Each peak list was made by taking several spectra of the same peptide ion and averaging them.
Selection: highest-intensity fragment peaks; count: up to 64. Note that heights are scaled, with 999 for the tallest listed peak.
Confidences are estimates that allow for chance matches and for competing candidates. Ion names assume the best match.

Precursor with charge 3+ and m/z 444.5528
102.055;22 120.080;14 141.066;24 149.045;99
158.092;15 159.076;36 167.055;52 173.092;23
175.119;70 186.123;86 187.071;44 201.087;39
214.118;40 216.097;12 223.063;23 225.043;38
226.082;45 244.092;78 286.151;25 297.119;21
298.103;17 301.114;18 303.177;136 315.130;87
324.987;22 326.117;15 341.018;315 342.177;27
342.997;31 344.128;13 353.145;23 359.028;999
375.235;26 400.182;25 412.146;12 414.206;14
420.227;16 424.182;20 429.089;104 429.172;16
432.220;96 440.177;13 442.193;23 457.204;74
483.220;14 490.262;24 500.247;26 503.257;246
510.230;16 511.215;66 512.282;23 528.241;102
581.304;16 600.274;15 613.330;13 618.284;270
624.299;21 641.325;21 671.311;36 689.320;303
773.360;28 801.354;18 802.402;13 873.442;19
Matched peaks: 175.119 = y(1) +R; 303.177 = y(2) +Q; 432.220 = y(3) +E; 503.257 = y(4) +A; 618.284 = y(5) +D; 689.320 = y(6) +A; 802.402 = y(7) +I; 873.442 = y(8) +A; 158.092 = y(1)-NH3; 286.151 = y(2)-NH3; 414.206 = y(3)-H2O; 600.274 = y(5)-H2O; 671.311 = y(6)-H2O; 102.055 = E immonium
Call: DLETAIADAEQR
Probability correct: 99%
Cleavages seen: 8 of 11; Protein: Keratin, type II cytoskeletal 72 (KRT72, Q14CN4)

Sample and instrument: Derived from Homo sapiens. Precursors were fragmented using HCD.